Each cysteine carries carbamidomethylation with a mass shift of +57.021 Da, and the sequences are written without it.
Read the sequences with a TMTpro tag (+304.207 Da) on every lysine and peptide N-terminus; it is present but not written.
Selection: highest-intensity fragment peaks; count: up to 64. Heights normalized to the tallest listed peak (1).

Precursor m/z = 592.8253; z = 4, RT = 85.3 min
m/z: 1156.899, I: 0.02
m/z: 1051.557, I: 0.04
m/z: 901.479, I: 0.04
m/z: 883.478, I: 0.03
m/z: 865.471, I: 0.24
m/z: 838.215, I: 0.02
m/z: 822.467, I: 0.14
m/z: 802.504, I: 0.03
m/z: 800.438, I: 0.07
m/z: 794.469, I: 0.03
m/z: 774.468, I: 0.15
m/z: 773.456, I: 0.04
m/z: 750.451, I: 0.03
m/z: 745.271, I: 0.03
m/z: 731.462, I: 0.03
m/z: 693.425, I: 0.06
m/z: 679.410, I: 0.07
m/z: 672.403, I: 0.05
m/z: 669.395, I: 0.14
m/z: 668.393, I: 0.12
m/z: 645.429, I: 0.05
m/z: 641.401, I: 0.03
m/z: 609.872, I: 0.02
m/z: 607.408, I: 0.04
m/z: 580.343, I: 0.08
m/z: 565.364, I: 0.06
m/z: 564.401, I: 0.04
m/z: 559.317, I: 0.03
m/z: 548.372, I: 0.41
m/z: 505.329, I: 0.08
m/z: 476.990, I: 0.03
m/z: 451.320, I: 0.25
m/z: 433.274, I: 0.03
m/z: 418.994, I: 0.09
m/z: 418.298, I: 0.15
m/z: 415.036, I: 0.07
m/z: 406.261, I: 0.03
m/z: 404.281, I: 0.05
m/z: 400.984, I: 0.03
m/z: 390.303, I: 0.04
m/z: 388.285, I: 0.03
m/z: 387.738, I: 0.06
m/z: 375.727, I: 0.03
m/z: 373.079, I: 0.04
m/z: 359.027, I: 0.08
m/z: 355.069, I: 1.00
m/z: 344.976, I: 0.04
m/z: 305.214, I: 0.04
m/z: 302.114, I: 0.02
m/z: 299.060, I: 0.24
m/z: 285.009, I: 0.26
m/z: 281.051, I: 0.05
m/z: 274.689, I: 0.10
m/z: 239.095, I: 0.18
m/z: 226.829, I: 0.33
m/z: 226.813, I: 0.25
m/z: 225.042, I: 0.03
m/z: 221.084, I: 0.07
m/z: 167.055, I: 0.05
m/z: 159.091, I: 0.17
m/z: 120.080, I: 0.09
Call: IFNADWVIDGEQQPK 0.99
PTMs: only the fixed ones | Chemical formula: C96[13C]14H168N22[15N]4O31 | Monoisotopic mass: 2367.2720 Da | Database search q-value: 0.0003 | Residues whose order the peaks leave open: V7-Q13
Peaks accounted for:
m/z 451.32: y(1) +K
m/z 548.37: y(2) +P
m/z 274.69: y(2)(2+)
m/z 418.30: b(1) +I
m/z 565.36: b(2) +F
m/z 679.41: b(3) +N
m/z 750.45: b(4) +A
m/z 865.47: b(5) +D
m/z 1051.56: b(6) +W
m/z 390.30: a(1)
m/z 120.08: imm. F
m/z 159.09: imm. W
m/z 305.21: tag ion

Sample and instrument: enzyme=trypsin. Spectra were acquired on Orbitrap Fusion Lumos.